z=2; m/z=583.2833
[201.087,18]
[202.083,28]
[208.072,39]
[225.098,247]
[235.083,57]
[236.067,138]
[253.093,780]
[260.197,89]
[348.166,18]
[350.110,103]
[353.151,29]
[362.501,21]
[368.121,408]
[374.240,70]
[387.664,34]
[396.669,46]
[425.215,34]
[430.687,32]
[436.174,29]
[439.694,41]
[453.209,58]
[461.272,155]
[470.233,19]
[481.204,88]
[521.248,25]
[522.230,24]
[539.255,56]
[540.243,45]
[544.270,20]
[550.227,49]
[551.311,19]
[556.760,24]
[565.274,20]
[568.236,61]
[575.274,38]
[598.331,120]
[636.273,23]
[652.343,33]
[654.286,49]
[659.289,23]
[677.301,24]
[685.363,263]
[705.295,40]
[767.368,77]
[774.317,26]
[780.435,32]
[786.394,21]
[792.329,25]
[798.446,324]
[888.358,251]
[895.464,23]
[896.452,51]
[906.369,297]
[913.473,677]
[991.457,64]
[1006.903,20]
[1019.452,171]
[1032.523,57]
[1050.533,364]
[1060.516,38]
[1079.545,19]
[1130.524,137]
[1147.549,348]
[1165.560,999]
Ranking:
1. DHDLSHSNLK, high
Theoretical neutral mass: 1164.5523 Da
Intensity explained: 82%
Backbone bonds with an ion: 9 of 9
Species: Saccharomyces cerevisiae
Measured neutral mass: 1164.552 Da
Termini: one end was not made by the enzyme
Assigned peaks: {"y2": 260.20, "y3": 374.24, "y4": 461.27, "y5": 598.33, "y6": 685.36, "y7": 798.45, "y8": 913.47, "y9": 1050.53, "b2": 253.09, "b3": 368.12, "b4": 481.20, "b5": 568.24, "b6": 705.30, "b6++": 353.15, "b7": 792.33, "b7++": 396.67, "b8": 906.37, "b9": 1019.45, "y7-H2O": 780.44, "y8-H2O": 895.46, "y8-NH3": 896.45, "y9-H2O": 1032.52, "b2-H2O": 235.08, "b3-H2O": 350.11, "b5-H2O": 550.23, "b7-H2O": 774.32, "b7-H2O++": 387.66, "b8-H2O": 888.36, "a2": 225.10, "a4": 453.21, "a5": 540.24, "a6": 677.30, "a9": 991.46, "precursor": 1165.56, "internal-SN": 202.08, "internal-LSHS": 425.22}

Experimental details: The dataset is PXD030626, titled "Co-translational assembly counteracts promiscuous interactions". The biological material was derived from Saccharomyces cerevisiae. The sample: material: affinity pull-down eluate. The peptides result from digestion with trypsin. Recorded on Orbitrap Fusion Lumos. Where isotope peaks gave a fragment's charge, it was converted to its singly charged m/z.